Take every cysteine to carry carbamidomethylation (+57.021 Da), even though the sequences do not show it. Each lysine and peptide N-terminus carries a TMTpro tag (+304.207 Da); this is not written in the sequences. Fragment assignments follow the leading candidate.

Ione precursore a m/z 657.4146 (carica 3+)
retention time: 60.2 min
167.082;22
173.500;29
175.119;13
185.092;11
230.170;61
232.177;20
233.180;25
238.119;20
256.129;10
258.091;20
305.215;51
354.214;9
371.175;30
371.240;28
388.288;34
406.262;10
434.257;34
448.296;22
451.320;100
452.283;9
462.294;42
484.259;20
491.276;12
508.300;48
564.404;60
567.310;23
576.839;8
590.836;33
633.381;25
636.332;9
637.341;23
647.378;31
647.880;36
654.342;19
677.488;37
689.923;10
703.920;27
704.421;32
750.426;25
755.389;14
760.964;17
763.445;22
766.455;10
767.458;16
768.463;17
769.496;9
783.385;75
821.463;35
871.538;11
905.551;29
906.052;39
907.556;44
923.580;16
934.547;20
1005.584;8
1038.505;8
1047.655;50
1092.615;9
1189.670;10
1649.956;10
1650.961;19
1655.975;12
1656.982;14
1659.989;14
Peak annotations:
mz,ion
305.215,whole tag
371.175,PCI internal
406.262,a1
434.257,b1
451.320,y1
462.294,b3²⁺
484.259,PCII internal
491.276,b2
564.404,y2
590.836,b5²⁺
647.378,b6²⁺
647.880,b6²⁺+i
677.488,y3
703.920,b7²⁺
704.421,b7²⁺+i
923.580,b3
1047.655,y6
Interpretation: EGKPCIIIK
Match confidence: 99%
Modified residues: only the fixed ones
Matched intensity: 39%
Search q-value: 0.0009
Taxon: Rattus norvegicus
Precursor neutral mass: 1969.222 Da
Order not fixed by the main ion series: P4-C5
Apparently also in the isolation window: FDSEPSALALEHPVR, 3+, precursor 658.02. Ions: y1 175.119, y3 371.240, y4 508.300, b2 567.310, y5 637.341, b3 654.342, y6 750.426, b4 783.385, y7 821.463, y8 934.547, y9 1005.584, b7 1038.505, y10 1092.615, y11 1189.670

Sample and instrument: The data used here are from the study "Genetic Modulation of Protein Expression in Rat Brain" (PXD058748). Organism: Rattus norvegicus. Sample conditions: material: whole brain. The proteins had been digested by trypsin. MS2 spectra: HCD, acquired on Orbitrap Fusion.